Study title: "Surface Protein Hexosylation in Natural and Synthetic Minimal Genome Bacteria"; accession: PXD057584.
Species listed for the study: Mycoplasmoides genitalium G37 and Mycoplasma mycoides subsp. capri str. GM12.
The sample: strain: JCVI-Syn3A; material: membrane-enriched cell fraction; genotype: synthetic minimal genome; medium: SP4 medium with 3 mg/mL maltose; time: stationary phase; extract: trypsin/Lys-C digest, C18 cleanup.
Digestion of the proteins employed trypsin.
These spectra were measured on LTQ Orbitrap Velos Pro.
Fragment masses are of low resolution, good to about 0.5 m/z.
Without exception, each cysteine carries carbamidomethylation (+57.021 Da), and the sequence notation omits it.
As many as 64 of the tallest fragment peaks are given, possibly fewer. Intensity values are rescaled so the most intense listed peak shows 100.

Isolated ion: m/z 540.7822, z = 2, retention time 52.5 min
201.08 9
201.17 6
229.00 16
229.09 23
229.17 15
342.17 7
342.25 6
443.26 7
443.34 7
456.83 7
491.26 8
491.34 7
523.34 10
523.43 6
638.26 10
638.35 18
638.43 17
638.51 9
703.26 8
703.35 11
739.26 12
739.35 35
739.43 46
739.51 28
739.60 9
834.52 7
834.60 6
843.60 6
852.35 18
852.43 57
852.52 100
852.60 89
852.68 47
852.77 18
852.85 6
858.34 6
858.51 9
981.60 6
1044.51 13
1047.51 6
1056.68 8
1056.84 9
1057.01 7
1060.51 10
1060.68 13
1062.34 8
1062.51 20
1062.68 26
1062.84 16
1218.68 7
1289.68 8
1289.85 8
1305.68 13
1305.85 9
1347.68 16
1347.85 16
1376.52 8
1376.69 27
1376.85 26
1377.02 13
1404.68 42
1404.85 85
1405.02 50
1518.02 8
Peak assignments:
a2	201.08
b2	229.09
b3	342.17
b4	443.26
y6	638.35
y7	739.43
y8-H2O	834.52
y8	852.52
y9	981.60
Candidate: VELTFTGGEK
Estimated confidence: fairly confident, 90%
PTMs: none | Formula: C48H77N11O17 | Monoisotopic mass: 1079.5499 Da | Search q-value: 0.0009 | Observed mass: 1079.550 Da